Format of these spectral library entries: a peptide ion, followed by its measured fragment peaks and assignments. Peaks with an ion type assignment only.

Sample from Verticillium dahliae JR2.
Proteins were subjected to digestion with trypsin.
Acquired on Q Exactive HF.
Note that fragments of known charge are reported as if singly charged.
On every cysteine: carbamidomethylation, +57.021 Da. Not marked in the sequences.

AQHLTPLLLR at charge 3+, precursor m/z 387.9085
86.097|51 immonium L/I
110.072|28 immonium H
158.092|5 y1-NH3
175.119|46 y1
183.150|19 int. PL-CO
199.181|9 int. LL-CO
211.144|9 int. PL
223.156|5 int. HL-CO
227.175|6 int. LL
251.150|12 int. HL
271.177|9 y2-NH3
288.203|35 y2
319.152|5 b3-H2O
334.187|5 int. HLT-H2O
337.162|22 b3
352.197|7 int. HLT
384.262|5 y3-NH3
401.287|100 y3
450.246|9 b4
514.372|41 y4
533.284|12 b5-H2O
551.295|23 b5
611.425|62 y5
630.339|21 b6-H2O
648.347|14 b6
Probability: 0.99

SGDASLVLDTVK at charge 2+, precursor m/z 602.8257
86.097|22 immonium L/I
117.066|12 a2
129.102|10 y1-H2O
145.061|37 b2
147.113|14 y1
159.076|12 int. AS
173.128|8 int. SL-CO
187.071|7 int. DA
201.123|7 int. SL
213.159|4 int. LV
244.094|7 int. GDA
246.182|7 y2
260.088|100 b3
300.192|5 int. SLV
303.130|7 a4
313.114|6 b4-H2O
330.166|8 int. LDT
331.125|12 b4
347.229|21 y3
400.145|8 b5-H2O
418.155|9 b5
462.255|18 y4
513.230|5 b6-H2O
575.339|45 y5
674.409|64 y6
787.495|38 y7
874.527|54 y8
945.567|16 y9
1060.591|6 y10
Probability: 0.99